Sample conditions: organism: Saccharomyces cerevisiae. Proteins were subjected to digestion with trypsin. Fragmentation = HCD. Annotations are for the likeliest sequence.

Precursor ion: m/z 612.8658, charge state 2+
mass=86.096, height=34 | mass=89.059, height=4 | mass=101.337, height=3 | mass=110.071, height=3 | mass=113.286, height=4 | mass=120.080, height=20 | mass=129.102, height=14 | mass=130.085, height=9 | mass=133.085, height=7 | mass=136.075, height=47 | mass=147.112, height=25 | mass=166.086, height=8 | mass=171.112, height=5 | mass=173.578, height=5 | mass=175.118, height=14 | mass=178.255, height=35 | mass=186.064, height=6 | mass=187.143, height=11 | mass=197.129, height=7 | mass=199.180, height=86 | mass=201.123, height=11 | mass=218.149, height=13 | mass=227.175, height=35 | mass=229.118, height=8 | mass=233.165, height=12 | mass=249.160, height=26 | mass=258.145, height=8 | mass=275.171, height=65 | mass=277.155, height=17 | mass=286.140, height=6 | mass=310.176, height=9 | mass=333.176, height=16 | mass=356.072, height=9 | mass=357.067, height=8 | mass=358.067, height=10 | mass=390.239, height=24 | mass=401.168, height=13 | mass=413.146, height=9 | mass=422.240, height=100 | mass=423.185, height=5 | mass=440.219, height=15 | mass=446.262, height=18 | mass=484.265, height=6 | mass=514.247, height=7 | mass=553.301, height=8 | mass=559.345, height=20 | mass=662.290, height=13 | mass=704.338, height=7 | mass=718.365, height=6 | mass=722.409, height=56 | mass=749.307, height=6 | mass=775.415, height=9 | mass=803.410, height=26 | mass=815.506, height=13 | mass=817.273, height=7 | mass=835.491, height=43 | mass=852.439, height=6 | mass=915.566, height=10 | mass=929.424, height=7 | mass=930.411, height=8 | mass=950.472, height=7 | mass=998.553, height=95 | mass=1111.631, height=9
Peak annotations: [(86.096, "immonium L/I"), (129.102, "y1-H2O"), (130.085, "y1-NH3"), (136.075, "immonium Y"), (147.112, "y1"), (171.112, "LG internal"), (199.180, "a2"), (227.175, "b2"), (249.160, "LY-CO internal"), (258.145, "y2-H2O"), (277.155, "LY internal"), (333.176, "y3"), (390.239, "b3"), (440.219, "YLY internal"), (446.262, "y4"), (553.301, "LYLY internal"), (559.345, "y5"), (722.409, "y6"), (835.491, "y7"), (998.553, "y8"), (1111.631, "y9")]
Candidate: LLYLYILGEK - confident
Modifications: none
Calculated monoisotopic mass: 1223.7166 Da
Precursor error: +0.4 ppm
Matched intensity: 53%
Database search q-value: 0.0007
Measured neutral mass: 1223.717 Da
Order taken from the database: G8-E9